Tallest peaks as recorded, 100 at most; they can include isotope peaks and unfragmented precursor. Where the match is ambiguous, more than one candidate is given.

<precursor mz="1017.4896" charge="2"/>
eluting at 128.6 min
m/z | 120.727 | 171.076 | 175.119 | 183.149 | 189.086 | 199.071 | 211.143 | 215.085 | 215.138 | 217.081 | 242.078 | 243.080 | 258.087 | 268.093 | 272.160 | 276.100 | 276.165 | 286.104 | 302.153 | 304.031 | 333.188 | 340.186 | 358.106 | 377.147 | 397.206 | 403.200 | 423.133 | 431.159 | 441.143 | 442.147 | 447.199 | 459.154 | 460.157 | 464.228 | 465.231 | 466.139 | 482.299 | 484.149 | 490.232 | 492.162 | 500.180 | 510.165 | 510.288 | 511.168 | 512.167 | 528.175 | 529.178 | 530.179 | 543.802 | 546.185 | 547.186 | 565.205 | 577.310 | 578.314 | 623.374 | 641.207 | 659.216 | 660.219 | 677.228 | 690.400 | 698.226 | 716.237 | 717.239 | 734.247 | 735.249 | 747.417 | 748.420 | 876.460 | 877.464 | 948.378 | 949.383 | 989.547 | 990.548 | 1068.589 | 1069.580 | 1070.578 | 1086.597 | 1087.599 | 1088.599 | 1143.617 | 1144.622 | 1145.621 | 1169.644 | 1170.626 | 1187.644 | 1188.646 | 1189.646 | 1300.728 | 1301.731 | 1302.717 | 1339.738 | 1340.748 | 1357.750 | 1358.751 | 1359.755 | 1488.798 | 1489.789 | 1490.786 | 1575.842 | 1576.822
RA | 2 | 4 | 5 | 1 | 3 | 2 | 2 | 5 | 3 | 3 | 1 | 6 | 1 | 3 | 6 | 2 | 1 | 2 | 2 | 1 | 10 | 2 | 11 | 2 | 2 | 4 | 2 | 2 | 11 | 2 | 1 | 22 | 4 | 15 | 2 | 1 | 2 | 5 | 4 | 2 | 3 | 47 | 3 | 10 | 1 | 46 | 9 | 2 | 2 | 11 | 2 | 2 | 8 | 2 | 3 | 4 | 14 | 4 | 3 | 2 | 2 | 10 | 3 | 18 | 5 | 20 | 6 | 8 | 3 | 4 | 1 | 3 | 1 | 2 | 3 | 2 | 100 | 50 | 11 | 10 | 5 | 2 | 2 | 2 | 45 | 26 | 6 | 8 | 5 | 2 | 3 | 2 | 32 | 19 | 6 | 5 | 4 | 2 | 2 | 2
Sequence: C[+39.9949]VDTSMGLTPLEGLIMGTR - 0.75
Ions assigned:
- 171.076: int(TS-H2O)
- 175.119: y1
- 183.149: int(PL-CO)
- 189.086: int(TS)
- 199.071: int(DT-H2O)
- 211.143: int(PL)
- 215.085: a2
- 215.138: int(LT)
- 217.081: int(DT)
- 243.080: b2
- 272.160: int(GLT)
- 276.100: int(SMG)
- 276.165: y2
- 302.153: int(MGL)
- 333.188: y3
- 340.186: int(PLE)
- 358.106: b3
- 377.147: int(TSMG)
- 397.206: int(PLEG)
- 403.200: int(MGLT)
- 431.159: a4
- 441.143: b4-H2O
- 442.147: b4-H2O isotope
- 447.199: y4-NH3
- 459.154: b4
- 460.157: b4 isotope
- 464.228: y4
- 465.231: y4 isotope
- 510.288: int(PLEGL)
- 528.175: b5-H2O
- 529.178: b5-H2O isotope
- 530.179: b5-H2O 2nd isotope
- 543.802: y10(2+)
- 546.185: b5
- 547.186: b5 isotope
- 577.310: y5
- 578.314: y5 isotope
- 623.374: int(PLEGLI)
- 659.216: b6-H2O
- 660.219: b6-H2O isotope
- 677.228: b6
- 690.400: y6
- 716.237: b7-H2O
- 717.239: b7-H2O isotope
- 734.247: b7
- 735.249: b7 isotope
- 747.417: y7
- 748.420: y7 isotope
- 876.460: y8
- 877.464: y8 isotope
- 948.378: b9
- 949.383: b9 isotope
- 989.547: y9
- 990.548: y9 isotope
- 1068.589: y10-H2O
- 1069.580: y10-NH3
- 1070.578: y10-NH3 isotope
- 1086.597: y10
- 1087.599: y10 isotope
- 1088.599: y10 2nd isotope
- 1169.644: y11-H2O
- 1170.626: y11-NH3
- 1187.644: y11
- 1188.646: y11 isotope
- 1189.646: y11 2nd isotope
- 1300.728: y12
- 1301.731: y12 isotope
- 1339.738: y13-H2O
- 1340.748: y13-H2O isotope
- 1357.750: y13
- 1358.751: y13 isotope
- 1359.755: y13 2nd isotope
- 1488.798: y14
- 1489.789: y14 isotope
- 1490.786: y14 2nd isotope

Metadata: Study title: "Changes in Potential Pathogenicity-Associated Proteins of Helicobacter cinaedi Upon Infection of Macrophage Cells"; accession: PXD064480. Sample from Helicobacter cinaedi CCUG 18818 = ATCC BAA-847. Experimental condition: strain: ATCC BAA-847. Proteolytic enzyme: trypsin. Recorded on Q Exactive HF.